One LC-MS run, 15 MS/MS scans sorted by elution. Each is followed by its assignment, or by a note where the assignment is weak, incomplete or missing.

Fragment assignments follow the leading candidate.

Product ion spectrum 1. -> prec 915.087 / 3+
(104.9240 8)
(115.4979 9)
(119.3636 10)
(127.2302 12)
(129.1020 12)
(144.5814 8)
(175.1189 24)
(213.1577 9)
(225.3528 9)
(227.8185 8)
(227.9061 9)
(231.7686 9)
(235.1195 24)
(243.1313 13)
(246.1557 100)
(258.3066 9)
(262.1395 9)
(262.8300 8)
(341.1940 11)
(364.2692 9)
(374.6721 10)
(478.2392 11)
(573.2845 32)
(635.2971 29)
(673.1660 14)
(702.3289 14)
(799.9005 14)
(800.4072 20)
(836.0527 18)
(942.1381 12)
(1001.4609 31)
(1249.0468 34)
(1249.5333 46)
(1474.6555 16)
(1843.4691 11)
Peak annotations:
y1 +R: 175.1189
y2 +A: 246.1557
y10: 1001.4609
b4(2+): 243.1313
b10(2+): 478.2392
b14(2+): 635.2971
b27(2+): 1249.0468
Sequence: RRGDAAAAGEAGADEAGSQPAAQSEGDAR isolated at M+1
Estimated confidence: 60%

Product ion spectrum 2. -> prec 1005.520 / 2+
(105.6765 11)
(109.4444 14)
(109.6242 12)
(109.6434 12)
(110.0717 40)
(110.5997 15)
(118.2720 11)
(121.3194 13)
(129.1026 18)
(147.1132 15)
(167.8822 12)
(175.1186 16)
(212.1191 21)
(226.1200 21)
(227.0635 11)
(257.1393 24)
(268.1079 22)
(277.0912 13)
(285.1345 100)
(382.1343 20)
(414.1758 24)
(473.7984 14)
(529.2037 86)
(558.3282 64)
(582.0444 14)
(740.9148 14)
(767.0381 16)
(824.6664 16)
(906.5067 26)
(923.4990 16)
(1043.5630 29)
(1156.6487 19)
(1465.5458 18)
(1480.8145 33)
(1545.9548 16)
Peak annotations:
y1 +K: 147.1132
y6: 558.3282
y9 +YGK: 906.5067
y10 +H: 1043.5630
y11 +L: 1156.6487
y14 +PQV: 1480.8145
y14(2+): 740.9148
b2 +FH: 285.1345
b3 +E: 414.1758
b4 +D: 529.2037
y1-H2O: 129.1026
a2: 257.1393
PQ internal: 226.1200
HED internal: 382.1343
imm. H: 110.0717
Sequence: FHEDPQVLHYGKPGTGVK isolated at M+1
Estimated confidence: 90%
Explained intensity: 64%
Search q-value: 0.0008
Taxon: Bordetella bronchiseptica
Residues the ladder does not order: F1-H2, P5-V7, Y10-K12, P13-V17

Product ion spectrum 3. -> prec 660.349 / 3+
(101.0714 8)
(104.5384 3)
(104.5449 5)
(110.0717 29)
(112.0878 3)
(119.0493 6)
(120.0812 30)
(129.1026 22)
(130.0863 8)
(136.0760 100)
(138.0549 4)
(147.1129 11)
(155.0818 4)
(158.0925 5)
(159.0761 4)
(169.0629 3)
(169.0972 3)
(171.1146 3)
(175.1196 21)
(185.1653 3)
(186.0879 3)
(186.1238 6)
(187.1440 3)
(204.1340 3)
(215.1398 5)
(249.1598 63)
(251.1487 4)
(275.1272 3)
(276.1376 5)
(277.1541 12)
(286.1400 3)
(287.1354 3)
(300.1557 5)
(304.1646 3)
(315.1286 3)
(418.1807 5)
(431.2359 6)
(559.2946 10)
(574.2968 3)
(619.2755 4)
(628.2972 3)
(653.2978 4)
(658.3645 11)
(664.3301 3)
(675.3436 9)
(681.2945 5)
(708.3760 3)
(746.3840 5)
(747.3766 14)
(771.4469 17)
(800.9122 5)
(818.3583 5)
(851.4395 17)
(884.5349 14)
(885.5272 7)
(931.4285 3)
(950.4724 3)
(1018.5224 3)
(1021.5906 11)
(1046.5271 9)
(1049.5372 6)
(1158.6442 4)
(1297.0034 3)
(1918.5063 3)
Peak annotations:
y1 +R: 175.1196
y4 +GQA: 431.2359
y5 +Q: 559.2946
y6 +V: 658.3645
y7 +L: 771.4469
y8 +L: 884.5349
y9 +H: 1021.5906
y10 +H: 1158.6442
y13(2+) +EGA: 708.3760
y15(2+) +GQ: 800.9122
y16(2+) +T: 851.4395
b2 +YI: 277.1541
y1-NH3: 158.0925
a2: 249.1598
TG internal: 159.0761
GQ internal: 186.0879
IT-CO internal: 187.1440
IT internal: 215.1398
HL internal: 251.1487
HH internal: 275.1272
TGQ internal: 287.1354
GQE internal: 315.1286
imm. Q: 101.0714
imm. H: 110.0717
imm. R-NH3: 112.0878
imm. Y: 136.0760
Sequence: YITGQEGAHHLLVQGQAR isolated at M+1
Estimated confidence: 99%
Explained intensity: 62%
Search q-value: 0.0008
Taxon: Bordetella bronchiseptica
Residues the ladder does not order: Y1-I2, G4-Q5, E6-A8, G15-A17

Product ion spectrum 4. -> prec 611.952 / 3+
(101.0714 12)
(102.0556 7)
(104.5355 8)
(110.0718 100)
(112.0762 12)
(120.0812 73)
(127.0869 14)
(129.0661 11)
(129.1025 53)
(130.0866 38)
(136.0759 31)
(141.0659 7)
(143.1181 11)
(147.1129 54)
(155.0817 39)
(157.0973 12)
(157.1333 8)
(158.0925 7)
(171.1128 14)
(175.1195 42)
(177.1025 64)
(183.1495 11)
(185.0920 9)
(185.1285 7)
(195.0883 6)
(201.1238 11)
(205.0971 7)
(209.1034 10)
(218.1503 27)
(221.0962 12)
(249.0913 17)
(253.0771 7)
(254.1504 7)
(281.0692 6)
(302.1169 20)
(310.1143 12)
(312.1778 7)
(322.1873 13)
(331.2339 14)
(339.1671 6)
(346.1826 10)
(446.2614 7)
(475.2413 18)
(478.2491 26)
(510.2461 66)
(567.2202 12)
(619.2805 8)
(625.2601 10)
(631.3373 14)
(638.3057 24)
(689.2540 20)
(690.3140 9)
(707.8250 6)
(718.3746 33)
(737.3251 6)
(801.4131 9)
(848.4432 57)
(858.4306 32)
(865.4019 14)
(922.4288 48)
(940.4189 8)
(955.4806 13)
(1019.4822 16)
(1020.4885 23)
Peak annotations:
y1 +R: 175.1195
y2 +H: 312.1778
y3 +Y: 475.2413
y4 +Y: 638.3057
y6 +PL: 848.4432
y8 +GD: 1020.4885
y12(2+): 707.8250
b2 +M[+15.9949]T: 249.0913
y1-NH3: 158.0925
b2-CH4SO: 185.0920
a2: 221.0962
HGD internal: 310.1143
imm. E: 102.0556
imm. H: 110.0718
imm. Y: 136.0759
Sequence: M[+15.9949]TGLGAEHGDPLYYHR isolated at M+1
Estimated confidence: 99%
Explained intensity: 28%
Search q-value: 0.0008
Taxon: Bordetella bronchiseptica
Residues the ladder does not order: M1-T2, G3-L4, G5-H8, G9-D10, P11-L12

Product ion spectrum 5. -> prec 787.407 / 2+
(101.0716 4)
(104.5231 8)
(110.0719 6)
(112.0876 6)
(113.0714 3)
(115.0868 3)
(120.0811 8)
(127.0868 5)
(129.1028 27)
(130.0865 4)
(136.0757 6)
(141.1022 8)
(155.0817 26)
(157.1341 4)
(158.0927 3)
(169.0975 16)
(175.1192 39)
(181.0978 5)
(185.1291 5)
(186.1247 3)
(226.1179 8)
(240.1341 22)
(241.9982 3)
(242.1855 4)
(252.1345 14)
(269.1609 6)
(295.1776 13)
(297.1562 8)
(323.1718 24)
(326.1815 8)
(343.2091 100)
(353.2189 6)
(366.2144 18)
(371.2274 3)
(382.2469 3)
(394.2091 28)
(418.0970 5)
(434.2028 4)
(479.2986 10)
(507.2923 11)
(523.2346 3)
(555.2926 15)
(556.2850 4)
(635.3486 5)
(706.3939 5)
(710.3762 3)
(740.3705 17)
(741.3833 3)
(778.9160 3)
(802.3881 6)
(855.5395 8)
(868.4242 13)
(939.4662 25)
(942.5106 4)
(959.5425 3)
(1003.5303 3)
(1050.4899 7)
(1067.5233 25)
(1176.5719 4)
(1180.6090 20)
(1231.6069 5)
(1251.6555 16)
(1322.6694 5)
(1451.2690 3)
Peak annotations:
y1 +R: 175.1192
y3 +PA: 343.2091
y5 +PD: 555.2926
y7 +GQ: 740.3705
y8 +Q: 868.4242
y9 +A: 939.4662
y10 +Q: 1067.5233
y11 +L: 1180.6090
y12 +A: 1251.6555
y14(2+) +PA: 710.3762
b2 +PG: 155.0817
b3 +P: 252.1345
b4 +A: 323.1718
b5 +A: 394.2091
b6 +L: 507.2923
b7 +Q: 635.3486
b8 +A: 706.3939
b13: 1231.6069
y1-NH3: 158.0927
y3-NH3: 326.1815
y10-NH3: 1050.4899
a2: 127.0868
a4: 295.1776
a5: 366.2144
a6: 479.2986
PA-CO internal: 141.1022
AL-CO internal: 157.1341
PA internal: 169.0975
AL internal: 185.1291
QP internal: 226.1179
PAA internal: 240.1341
GPAA internal: 297.1562
PAAL internal: 353.2189
imm. Q: 101.0716
imm. R-NH3: 112.0876
Sequence: PGPAALQAQGQPDPAR
Estimated confidence: 99%
Explained intensity: 78%
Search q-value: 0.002
Taxon: Bordetella bronchiseptica
Residues the ladder does not order: P1-G2, G10-Q11, P12-D13, P14-A15

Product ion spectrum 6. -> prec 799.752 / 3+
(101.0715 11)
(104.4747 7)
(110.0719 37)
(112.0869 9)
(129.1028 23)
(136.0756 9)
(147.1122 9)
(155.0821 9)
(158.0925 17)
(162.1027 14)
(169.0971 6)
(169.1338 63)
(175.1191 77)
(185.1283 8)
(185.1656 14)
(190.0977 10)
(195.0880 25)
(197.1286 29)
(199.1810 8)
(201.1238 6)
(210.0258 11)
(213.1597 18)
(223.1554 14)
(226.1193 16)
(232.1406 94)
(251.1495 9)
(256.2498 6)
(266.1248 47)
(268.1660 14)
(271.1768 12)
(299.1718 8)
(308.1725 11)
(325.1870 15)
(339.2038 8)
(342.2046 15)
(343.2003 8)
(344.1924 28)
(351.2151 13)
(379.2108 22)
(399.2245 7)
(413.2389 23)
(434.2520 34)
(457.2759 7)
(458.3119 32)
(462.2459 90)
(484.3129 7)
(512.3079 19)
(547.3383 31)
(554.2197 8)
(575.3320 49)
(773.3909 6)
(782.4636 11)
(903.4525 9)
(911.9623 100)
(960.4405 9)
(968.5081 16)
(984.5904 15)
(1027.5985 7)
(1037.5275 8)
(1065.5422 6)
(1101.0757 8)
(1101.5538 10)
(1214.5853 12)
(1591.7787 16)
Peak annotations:
y1 +R: 175.1191
y2 +G: 232.1406
y7: 773.3909
y11: 1214.5853
y17(2+): 911.9623
y18(2+) +I: 968.5081
y20(2+) +GH: 1065.5422
b2 +PV: 197.1286
b3 +A: 268.1660
b4 +G: 325.1870
b5 +H: 462.2459
b6 +I: 575.3320
y1-NH3: 158.0925
y17-NH3(2+): 903.4525
a2: 169.1338
a5: 434.2520
a6: 547.3383
PG internal: 155.0821
AL internal: 185.1283
GH internal: 195.0880
HI-CO internal: 223.1554
PGA internal: 226.1193
HI internal: 251.1495
AGH internal: 266.1248
ALN internal: 299.1718
GHI internal: 308.1725
IPGA internal: 339.2038
AGHI internal: 379.2108
imm. Q: 101.0715
imm. H: 110.0719
imm. R-NH3: 112.0869
Sequence: PVAGHIPGALNRPNTENLQADGR
Estimated confidence: 90%
Explained intensity: 69%
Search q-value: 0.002
Taxon: Bordetella bronchiseptica
Residues the ladder does not order: P1-V2, P7-R12, P13-E16, N17-D21

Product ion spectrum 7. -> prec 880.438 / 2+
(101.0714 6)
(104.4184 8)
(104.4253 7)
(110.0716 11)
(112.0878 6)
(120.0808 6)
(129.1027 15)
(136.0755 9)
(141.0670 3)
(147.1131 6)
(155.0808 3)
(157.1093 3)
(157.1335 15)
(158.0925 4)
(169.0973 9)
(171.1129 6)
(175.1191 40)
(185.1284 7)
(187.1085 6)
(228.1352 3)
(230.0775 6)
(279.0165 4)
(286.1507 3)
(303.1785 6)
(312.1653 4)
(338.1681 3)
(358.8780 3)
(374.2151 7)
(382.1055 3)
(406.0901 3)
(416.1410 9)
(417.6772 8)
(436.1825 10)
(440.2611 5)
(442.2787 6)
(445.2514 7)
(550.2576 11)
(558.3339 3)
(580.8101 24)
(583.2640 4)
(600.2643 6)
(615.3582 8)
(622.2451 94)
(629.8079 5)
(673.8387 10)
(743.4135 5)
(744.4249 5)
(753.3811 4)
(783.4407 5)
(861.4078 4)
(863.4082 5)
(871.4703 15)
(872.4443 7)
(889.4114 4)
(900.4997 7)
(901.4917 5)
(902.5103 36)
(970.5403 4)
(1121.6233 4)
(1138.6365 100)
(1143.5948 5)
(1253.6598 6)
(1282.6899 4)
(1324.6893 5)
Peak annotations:
y1 +R: 175.1191
y2 +Q: 303.1785
y3 +A: 374.2151
y4 +A: 445.2514
y5 +L: 558.3339
y6 +G: 615.3582
y7 +Q: 743.4135
y8 +Q: 871.4703
y9 +V: 970.5403
y11 +PA: 1138.6365
y12 +D: 1253.6598
y13 +A: 1324.6893
b2 +AL: 185.1284
b5 +GGD[+21.9819]: 436.1825
b7 +AD: 622.2451
b10 +PAV: 889.4114
y1-H2O: 157.1093
y1-NH3: 158.0925
y2-NH3: 286.1507
y11-NH3: 1121.6233
a2: 157.1335
a10: 861.4078
PA internal: 169.0973
LG internal: 171.1129
VQ internal: 228.1352
imm. Q: 101.0714
imm. R-NH3: 112.0878
Sequence: ALGGDADPAVQQGLAAQR and a sodium ion in place of a proton (+21.982 Da), position not fixed by the fragments
Estimated confidence: 90%
Taxon: Bordetella bronchiseptica

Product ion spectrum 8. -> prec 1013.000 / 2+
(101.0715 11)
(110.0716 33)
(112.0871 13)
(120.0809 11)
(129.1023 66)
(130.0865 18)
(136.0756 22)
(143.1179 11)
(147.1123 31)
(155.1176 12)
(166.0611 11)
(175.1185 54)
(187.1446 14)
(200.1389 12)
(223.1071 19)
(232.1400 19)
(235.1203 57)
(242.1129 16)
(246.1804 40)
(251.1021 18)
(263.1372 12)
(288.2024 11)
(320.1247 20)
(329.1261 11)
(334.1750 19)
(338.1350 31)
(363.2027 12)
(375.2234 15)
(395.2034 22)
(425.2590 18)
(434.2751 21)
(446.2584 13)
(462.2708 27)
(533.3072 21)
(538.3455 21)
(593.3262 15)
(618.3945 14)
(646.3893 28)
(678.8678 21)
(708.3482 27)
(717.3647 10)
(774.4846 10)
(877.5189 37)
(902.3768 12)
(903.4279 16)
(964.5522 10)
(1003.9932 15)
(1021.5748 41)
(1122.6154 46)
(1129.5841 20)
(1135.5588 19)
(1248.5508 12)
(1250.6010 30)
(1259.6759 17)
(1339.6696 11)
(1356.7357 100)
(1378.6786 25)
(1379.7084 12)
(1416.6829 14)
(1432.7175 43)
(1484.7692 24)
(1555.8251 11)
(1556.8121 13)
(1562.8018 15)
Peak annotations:
y1 +R: 175.1185
y2 +I: 288.2024
y3 +H: 425.2590
y4 +L: 538.3455
y7 +PLE: 877.5189
y8 +S: 964.5522
y9 +G: 1021.5748
y10 +T: 1122.6154
y11 +H: 1259.6759
y12 +P: 1356.7357
y12(2+): 678.8678
y14 +GA: 1484.7692
y15 +A: 1555.8251
b2 +SY: 251.1021
b3 +S: 338.1350
b9: 902.3768
b3-H2O: 320.1247
a2: 223.1071
parent-NH3(2+): 1003.9932
GSP internal: 242.1129
imm. H: 110.0716
imm. R-NH3: 112.0871
imm. Y: 136.0756
Sequence: SYSMAGAPHTGSPLELHIR isolated at M+1
Estimated confidence: 99%
Explained intensity: 43%
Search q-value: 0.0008
Taxon: Bordetella bronchiseptica
Residues the ladder does not order: S1-Y2, G6-A7, P13-E15

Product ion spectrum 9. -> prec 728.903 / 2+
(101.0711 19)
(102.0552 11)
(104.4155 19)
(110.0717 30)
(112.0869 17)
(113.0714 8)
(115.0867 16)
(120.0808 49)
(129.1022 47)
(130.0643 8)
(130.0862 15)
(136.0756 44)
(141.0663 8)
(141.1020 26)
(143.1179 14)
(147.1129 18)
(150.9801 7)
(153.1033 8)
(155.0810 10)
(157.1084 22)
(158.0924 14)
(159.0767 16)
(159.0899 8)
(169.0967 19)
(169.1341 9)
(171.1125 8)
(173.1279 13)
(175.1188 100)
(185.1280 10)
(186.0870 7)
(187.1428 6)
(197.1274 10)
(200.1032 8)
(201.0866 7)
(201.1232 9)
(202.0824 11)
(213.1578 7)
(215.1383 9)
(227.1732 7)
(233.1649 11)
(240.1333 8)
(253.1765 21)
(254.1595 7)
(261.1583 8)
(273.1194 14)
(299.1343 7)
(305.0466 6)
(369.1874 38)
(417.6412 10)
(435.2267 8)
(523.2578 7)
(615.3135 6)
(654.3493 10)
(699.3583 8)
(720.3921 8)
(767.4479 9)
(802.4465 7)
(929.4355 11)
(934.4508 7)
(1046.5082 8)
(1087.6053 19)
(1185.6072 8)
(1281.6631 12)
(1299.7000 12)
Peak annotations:
y1 +R: 175.1188
y7: 802.4465
y10 +ATL: 1087.6053
y12 +PD: 1299.7000
b2 +RP: 254.1595
b3 +D: 369.1874
b6 +ATL: 654.3493
b7 +L: 767.4479
b12: 1281.6631
y1-H2O: 157.1084
y1-NH3: 158.0924
y2-NH3: 273.1194
y11-NH3: 1185.6072
b5-H2O: 523.2578
imm. Q: 101.0711
imm. R-NH3: 112.0869
Sequence: RPDATLLAQLSDR isolated at M+1
Estimated confidence: 99%
Explained intensity: 33%
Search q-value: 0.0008
Taxon: Bordetella bronchiseptica
Residues the ladder does not order: A4-L6, A8-D12

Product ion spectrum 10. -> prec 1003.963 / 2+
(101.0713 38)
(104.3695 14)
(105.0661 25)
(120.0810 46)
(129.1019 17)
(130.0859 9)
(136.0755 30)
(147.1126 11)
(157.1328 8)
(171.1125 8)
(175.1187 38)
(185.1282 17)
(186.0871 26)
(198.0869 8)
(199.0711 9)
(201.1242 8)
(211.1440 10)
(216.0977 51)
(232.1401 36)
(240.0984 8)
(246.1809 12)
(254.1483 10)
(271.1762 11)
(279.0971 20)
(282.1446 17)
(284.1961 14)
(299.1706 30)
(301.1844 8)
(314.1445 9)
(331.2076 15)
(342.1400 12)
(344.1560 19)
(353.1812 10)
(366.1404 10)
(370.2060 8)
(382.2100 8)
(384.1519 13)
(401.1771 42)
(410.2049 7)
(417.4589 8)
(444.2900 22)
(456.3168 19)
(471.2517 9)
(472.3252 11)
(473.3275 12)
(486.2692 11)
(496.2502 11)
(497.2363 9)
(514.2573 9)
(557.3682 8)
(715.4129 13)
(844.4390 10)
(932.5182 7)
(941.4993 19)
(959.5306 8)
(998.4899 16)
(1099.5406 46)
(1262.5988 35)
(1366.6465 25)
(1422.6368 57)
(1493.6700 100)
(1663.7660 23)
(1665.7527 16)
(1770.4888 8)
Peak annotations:
y1 +R: 175.1187
y2 +G: 232.1401
y3 +V: 331.2076
y4 +L: 444.2900
y7 +AAE: 715.4129
y8 +E: 844.4390
y10 +D[-18.0106]G: 998.4899
y11 +T: 1099.5406
y12 +Y: 1262.5988
y13 +C[+57.0215]: 1422.6368
y14 +A: 1493.6700
y16 +GI: 1663.7660
b2 +SQ: 216.0977
b3 +Q: 344.1560
b4 +G: 401.1771
b5 +I: 514.2573
b2-H2O: 198.0869
b2-NH3: 199.0711
b4-NH3: 384.1519
b5-H2O: 496.2502
b5-NH3: 497.2363
a5: 486.2692
IA-CO internal: 157.1328
GI internal: 171.1125
IA internal: 185.1282
QG internal: 186.0871
QGI internal: 299.1706
QQG internal: 314.1445
QGIA internal: 370.2060
imm. Q: 101.0713
imm. Y: 136.0755
Sequence: SQQGIAC[+57.0215]YTD[-18.0106]GEAAELVGR
Estimated confidence: 80%
Not ruled out: SQQGIAC[+57.0215]YTDGE[-18.0106]AAELVGR (5%)
Too few site-determining ions to place the modification firmly.
Taxon: Bordetella bronchiseptica

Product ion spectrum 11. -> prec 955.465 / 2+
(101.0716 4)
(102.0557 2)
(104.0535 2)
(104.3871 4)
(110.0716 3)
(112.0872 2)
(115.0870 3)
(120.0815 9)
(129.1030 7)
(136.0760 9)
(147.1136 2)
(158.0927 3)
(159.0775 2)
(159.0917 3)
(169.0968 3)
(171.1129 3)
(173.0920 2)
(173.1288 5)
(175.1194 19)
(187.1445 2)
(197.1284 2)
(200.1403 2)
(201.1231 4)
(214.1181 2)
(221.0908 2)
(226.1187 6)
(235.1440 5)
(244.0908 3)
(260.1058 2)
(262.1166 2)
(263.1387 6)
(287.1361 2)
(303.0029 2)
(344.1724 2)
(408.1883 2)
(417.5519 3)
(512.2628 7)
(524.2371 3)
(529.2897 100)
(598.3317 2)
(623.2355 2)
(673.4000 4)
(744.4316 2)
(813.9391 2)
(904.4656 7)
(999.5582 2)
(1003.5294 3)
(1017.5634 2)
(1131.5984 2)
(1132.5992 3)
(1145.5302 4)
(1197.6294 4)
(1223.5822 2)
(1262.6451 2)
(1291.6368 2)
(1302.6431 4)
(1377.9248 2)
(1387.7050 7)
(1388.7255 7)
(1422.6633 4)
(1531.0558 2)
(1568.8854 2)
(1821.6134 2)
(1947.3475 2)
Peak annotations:
y1 +R: 175.1194
y6: 673.4000
y7 +A: 744.4316
y8 +C[+57.0215]: 904.4656
y9 +I: 1017.5634
y10 +N: 1131.5984
y11 +M: 1262.6451
y12 +C[+57.0215]: 1422.6633
b2 +SI: 201.1231
y1-NH3: 158.0927
y9-H2O: 999.5582
a2: 173.1288
imm. Q: 101.0716
imm. M: 104.0535
imm. R-NH3: 112.0872
y10 iso1: 1132.5992
Sequence: SITGQC[+57.0215]MNIC[+57.0215]AGVQTLR isolated at M+1
Estimated confidence: 98%
Explained intensity: 21%
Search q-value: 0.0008
Taxon: Bordetella bronchiseptica
Residues the ladder does not order: S1-I2, T3-Q5, G12-L16

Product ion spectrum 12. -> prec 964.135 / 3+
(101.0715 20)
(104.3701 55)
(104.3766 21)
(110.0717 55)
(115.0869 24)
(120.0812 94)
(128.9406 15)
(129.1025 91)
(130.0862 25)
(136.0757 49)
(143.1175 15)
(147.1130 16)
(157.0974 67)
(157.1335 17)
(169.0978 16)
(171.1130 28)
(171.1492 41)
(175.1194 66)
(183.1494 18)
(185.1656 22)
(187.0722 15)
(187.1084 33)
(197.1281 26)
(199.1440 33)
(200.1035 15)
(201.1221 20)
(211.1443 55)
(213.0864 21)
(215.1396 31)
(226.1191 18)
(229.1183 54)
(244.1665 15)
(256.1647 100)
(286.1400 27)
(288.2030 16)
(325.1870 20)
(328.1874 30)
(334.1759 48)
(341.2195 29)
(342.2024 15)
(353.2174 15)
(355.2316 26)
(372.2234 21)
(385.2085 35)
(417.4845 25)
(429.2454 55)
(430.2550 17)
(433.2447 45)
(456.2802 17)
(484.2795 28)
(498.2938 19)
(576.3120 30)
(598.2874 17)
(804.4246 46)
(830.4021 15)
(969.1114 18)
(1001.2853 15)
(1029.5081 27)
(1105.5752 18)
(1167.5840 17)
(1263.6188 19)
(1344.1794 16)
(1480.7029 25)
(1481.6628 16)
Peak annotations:
y1 +K: 147.1130
y3 +PQ: 372.2234
y4 +G: 429.2454
y5 +F: 576.3120
y10: 1029.5081
y12 +PH: 1263.6188
b2 +GV: 157.0974
b3 +V: 256.1647
b4 +V: 355.2316
b5 +E: 484.2795
y1-NH3: 130.0862
a2: 129.1025
a5: 456.2802
VVE internal: 328.1874
VEI internal: 342.2024
imm. Q: 101.0715
imm. H: 110.0717
imm. F: 120.0812
Sequence: GVVVEIASDVDN[+0.9840]PLC[+57.0215]GPHGASHTFGPQK isolated at M+1
Estimated confidence: 55%
Not ruled out: GVVVEIASDVDNPLC[+57.0215]GPHGASHTFGPQK isolated at M+2 (35%)
A deamidated peptide is hard to tell from a heavier isotope of the unmodified one.
Taxon: Bordetella bronchiseptica

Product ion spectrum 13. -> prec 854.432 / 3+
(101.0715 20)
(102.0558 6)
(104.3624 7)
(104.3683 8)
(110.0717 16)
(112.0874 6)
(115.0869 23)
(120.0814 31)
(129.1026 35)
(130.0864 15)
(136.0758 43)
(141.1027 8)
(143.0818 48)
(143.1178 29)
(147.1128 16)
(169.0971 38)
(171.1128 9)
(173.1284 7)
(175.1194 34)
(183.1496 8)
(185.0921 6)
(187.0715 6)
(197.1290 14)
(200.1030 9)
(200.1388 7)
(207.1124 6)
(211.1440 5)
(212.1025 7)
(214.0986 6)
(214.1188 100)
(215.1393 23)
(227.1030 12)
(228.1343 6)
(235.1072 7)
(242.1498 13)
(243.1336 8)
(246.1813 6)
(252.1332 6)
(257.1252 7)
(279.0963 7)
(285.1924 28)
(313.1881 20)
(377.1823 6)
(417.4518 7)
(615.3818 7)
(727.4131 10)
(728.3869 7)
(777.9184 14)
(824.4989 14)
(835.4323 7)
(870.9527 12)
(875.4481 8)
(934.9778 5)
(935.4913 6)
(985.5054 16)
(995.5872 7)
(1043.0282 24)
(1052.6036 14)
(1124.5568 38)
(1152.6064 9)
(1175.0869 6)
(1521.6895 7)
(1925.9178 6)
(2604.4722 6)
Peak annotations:
y1 +R: 175.1194
y7: 727.4131
y12: 1152.6064
y14(2+) +FR: 728.3869
y15(2+) +V: 777.9184
y16(2+) +D: 835.4323
y17(2+) +A: 870.9527
y18(2+) +Q: 934.9778
y19(2+) +T: 985.5054
y20(2+) +D: 1043.0282
y21(2+) +Y: 1124.5568
b2 +AA: 143.0818
b3 +A: 214.1188
b4 +V: 313.1881
a2: 115.0869
a4: 285.1924
PA-CO internal: 141.1027
AV-CO internal: 143.1178
PA internal: 169.0971
AV internal: 171.1128
AD internal: 187.0715
QA internal: 200.1030
EP internal: 227.1030
AAV internal: 242.1498
YD internal: 279.0963
imm. Q: 101.0715
imm. E: 102.0558
imm. R-NH3: 112.0874
imm. F: 120.0814
imm. Y: 136.0758
Sequence: AAAVYDTQADVFRPGAAEPAALAER isolated at M+1
Estimated confidence: 99%
Explained intensity: 66%
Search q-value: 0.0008
Taxon: Bordetella bronchiseptica
Residues the ladder does not order: F12-R13, P14-E18, P19-E24

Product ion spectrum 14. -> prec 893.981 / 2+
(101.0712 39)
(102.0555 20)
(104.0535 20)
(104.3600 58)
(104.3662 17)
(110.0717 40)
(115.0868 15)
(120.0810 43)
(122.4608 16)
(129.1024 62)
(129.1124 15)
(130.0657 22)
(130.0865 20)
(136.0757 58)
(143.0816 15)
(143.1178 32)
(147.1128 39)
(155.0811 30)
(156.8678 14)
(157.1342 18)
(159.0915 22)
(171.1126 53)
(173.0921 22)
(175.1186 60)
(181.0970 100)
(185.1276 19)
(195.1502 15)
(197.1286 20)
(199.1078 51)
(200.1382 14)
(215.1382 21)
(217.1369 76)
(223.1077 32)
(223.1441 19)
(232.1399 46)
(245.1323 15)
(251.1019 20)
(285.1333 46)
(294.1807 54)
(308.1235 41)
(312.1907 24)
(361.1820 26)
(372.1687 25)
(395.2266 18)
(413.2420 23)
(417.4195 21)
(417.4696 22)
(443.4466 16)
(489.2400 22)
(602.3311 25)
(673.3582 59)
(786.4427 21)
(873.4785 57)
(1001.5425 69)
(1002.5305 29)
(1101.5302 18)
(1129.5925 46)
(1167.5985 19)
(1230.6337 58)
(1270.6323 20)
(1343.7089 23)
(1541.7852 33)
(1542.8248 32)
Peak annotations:
y1 +R: 175.1186
y2 +G: 232.1399
y3 +E: 361.1820
y4 +Q: 489.2400
y5 +L: 602.3311
y6 +A: 673.3582
y7 +L: 786.4427
y8 +S: 873.4785
y9 +Q: 1001.5425
y10 +Q: 1129.5925
y11 +T: 1230.6337
y12 +L: 1343.7089
b2 +ML: 245.1323
b11-NH3: 1167.5985
a2: 217.1369
LPT-H2O internal: 294.1807
LPT internal: 312.1907
imm. Q: 101.0712
imm. E: 102.0555
imm. M: 104.0535
imm. R: 129.1124
Sequence: MLPTLTQQSLALQEGR isolated at M+1
Estimated confidence: 99%
Explained intensity: 39%
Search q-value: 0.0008
Taxon: Bordetella bronchiseptica
Residues the ladder does not order: M1-L2, P3-T4

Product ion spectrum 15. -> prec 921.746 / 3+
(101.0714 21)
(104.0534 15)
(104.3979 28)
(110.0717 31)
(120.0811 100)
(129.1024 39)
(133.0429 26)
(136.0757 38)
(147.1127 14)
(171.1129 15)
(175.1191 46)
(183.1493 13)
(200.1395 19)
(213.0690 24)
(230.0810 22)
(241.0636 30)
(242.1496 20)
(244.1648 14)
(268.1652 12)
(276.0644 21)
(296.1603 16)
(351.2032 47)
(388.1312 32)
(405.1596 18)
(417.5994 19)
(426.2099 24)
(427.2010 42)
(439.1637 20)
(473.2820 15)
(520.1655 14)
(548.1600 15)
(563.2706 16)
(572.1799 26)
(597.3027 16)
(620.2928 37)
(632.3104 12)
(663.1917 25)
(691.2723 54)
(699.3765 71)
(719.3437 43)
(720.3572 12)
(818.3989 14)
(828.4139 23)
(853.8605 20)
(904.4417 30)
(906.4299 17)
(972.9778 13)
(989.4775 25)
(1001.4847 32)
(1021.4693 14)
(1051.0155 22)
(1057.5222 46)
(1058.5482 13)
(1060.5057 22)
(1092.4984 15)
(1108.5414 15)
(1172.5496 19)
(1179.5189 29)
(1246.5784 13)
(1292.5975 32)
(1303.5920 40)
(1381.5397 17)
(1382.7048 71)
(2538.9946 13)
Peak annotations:
y1 +R: 175.1191
y4 +NLA: 473.2820
y6 +PE: 699.3765
y7 +E: 828.4139
y9 +TQ: 1057.5222
y10 +D: 1172.5496
y12 +PL: 1382.7048
y16(2+): 904.4417
y17(2+) +H: 972.9778
y18(2+) +G: 1001.4847
y19(2+) +V: 1051.0155
y20(2+) +D: 1108.5414
b2 +C[+39.9949]P: 241.0636
b3 +F: 388.1312
b4 +C[+57.0215]: 548.1600
b5 +D: 663.1917
b12: 1381.5397
b12(2+): 691.2723
b15(2+) +PLD: 853.8605
a2: 213.0690
a4: 520.1655
C[+57.0215]D internal: 276.0644
PFC[+57.0215] internal: 405.1596
GRPD internal: 426.2099
imm. Q: 101.0714
imm. H: 110.0717
imm. F: 120.0811
imm. C(cam): 133.0429
Sequence: C[+39.9949]PFC[+57.0215]DVGHGRPDPLDTQEPENLAR
Estimated confidence: 75%

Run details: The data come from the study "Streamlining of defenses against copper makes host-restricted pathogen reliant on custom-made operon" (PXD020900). Sample origin: Bordetella bronchiseptica. Sample details: material: cells; medium: Stainer-Scholte medium. Proteins were digested with trypsin. Mass spectrometer used: Q Exactive.